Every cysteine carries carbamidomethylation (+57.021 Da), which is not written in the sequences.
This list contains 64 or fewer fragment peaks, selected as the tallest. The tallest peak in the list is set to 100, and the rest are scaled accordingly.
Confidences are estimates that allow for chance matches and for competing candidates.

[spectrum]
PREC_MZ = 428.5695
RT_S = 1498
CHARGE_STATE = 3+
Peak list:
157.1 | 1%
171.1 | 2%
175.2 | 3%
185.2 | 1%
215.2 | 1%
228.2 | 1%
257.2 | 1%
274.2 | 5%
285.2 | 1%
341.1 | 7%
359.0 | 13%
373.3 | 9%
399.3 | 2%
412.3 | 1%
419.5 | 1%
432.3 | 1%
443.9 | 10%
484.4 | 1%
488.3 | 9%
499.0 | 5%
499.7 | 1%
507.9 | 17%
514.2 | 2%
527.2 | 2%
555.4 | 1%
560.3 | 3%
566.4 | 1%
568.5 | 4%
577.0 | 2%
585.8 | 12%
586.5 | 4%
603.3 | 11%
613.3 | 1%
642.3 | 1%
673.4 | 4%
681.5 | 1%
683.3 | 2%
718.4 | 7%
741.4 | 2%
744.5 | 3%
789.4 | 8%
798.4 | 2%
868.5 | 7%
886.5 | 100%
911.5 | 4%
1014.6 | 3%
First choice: LGVKPADDDVVR - near certain
Cleavages seen: 11 of 11 | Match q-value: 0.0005 | Precursor neutral mass: 1282.687 Da
Annotation:
886.5	y8
507.9	y9++
585.8	y11++
603.3	y5
443.9	y8++
488.3	y4
373.3	y3
789.4	y7
868.5	y8-H2O
718.4	y6
274.2	y2
911.5	b9
1014.6	y9
175.2	y1
577.0	y11-H2O++
171.1	b2
566.4	b6

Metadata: The sample: run type: fraction series; organism: Candidatus Nanohaloarchaeum antarcticus with Halorubrum lacusprofundi (enrichment co-culture); material: cells (whole cell protein extract); extract: SDS-PAGE gel slice, in-gel trypsin digest; fraction: gel slice 175-315 kDa. Cleavage enzyme: trypsin. The mass spectrometer was Orbitrap Fusion Lumos. Fragment tolerance: 0.5 m/z.